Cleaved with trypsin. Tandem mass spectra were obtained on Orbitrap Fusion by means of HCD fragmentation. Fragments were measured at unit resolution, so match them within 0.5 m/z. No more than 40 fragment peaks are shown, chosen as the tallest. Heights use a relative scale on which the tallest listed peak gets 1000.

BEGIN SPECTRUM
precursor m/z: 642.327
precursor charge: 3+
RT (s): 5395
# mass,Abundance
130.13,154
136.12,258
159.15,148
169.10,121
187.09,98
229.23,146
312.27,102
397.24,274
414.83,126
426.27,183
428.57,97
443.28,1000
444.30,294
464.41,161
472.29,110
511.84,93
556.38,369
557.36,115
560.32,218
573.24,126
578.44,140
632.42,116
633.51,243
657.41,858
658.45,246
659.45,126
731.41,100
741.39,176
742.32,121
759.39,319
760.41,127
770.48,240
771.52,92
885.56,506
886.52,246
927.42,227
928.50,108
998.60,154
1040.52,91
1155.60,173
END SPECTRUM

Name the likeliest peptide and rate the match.
GNHYTWPAIDITLPGNR
Confidence in the match: 99%

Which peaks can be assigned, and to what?
y4 = 443.28, y5 = 556.38, y6 = 657.41, y7 = 770.48, y8 = 885.56, y9 = 998.60, b4 = 472.29, b5 = 573.24, b6 = 759.39, b8 = 927.42, b8²⁺ = 464.41, b9 = 1040.52, b10 = 1155.60, b10²⁺ = 578.44, y4-NH3 = 426.27, b6-H2O = 741.39, b9-H2O²⁺ = 511.84, a6 = 731.41, Y immonium = 136.12, W immonium = 159.15, y4 M+1 = 444.30, y5 M+1 = 557.36, y6 M+1 = 658.45, b6 M+1 = 760.41, y7 M+1 = 771.52, y8 M+1 = 886.52, b8 M+1 = 928.50

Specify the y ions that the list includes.
y4, y5, y6, y7, y8 and y9.